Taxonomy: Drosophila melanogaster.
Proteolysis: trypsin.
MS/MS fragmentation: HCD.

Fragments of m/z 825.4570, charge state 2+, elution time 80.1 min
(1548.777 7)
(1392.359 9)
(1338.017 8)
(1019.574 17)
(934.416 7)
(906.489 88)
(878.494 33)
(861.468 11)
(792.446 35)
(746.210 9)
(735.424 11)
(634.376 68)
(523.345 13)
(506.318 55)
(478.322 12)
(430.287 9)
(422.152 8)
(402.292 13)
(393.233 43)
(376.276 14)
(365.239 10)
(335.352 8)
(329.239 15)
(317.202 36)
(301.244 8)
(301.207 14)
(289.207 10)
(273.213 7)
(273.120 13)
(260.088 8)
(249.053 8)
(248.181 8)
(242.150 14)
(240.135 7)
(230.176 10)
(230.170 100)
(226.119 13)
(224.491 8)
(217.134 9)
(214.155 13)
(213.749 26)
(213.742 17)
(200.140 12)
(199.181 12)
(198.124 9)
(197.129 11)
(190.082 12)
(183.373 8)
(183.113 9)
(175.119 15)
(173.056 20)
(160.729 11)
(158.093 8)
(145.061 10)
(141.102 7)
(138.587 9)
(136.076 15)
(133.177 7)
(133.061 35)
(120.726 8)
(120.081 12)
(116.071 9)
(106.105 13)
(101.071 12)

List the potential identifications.
(+229.16)-YIQTGNIQILSGN
How sure: very high, 99%

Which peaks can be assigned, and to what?
101.071 immonium Q
133.061 y_1
136.076 immonium Y
173.056 y_2-NH3
190.082 y_2
230.170 intact tag
260.088 y_3-NH3
273.120 int(TGN)
365.239 a_1
393.233 b_1
478.322 a_2
506.318 b_2
634.376 b_3
735.424 b_4
792.446 b_5
878.494 a_6
906.489 b_6
1019.574 b_7

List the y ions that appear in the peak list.
y1 and y2.

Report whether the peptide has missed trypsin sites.
Missed cleavages: none.

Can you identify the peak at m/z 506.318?
What appears at m/z 506.318 is b_2, namely the first 2 residues (YI), charge 1+.

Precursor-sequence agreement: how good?
The error is +0.4 ppm relative to the theoretical m/z of 825.4566.